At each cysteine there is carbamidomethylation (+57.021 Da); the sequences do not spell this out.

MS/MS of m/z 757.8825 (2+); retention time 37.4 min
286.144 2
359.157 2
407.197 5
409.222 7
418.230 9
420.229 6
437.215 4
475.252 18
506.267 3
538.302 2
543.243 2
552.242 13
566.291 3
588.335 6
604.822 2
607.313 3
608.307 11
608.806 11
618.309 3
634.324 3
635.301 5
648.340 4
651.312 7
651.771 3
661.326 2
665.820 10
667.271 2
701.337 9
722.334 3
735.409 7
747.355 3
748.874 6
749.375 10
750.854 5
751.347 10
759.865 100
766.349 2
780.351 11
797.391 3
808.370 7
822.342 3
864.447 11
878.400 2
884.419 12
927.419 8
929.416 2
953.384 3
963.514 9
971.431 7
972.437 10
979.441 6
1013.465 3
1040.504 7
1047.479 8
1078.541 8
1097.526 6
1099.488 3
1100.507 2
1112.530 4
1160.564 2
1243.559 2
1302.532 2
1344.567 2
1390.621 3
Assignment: LADHN(+0.98)VEFIGPSSK - confident
Modified residues: deamidation on N5
Formula: C67H103N17O23
Calculated mass: 1513.7413 Da
Mass error: +6.1 ppm
Matched intensity: 42%
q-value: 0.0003
Annotated peaks: 409.222 = a4+; 418.230 = y4+; 437.215 = b4+; 475.252 = y5+; 552.242 = b5+; 588.335 = y6+; 608.307 = y11++; 608.806 = y11++ 13C; 651.312 = b6+; 665.820 = y12++; 701.337 = y13++; 735.409 = y7+; 748.874 = p-H2O++; 749.375 = p-H2O++ 13C; 780.351 = b7+; 864.447 = y8+; 927.419 = b8+; 963.514 = y9+; 1040.504 = b9+; 1078.541 = y10+; 1097.526 = b10+

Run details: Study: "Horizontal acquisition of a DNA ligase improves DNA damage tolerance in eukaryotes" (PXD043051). Sample origin: Adineta vaga. Sample conditions: material: whole animal soluble protein extract. Enzyme used for proteolysis: trypsin. Instrument = timsTOF Pro.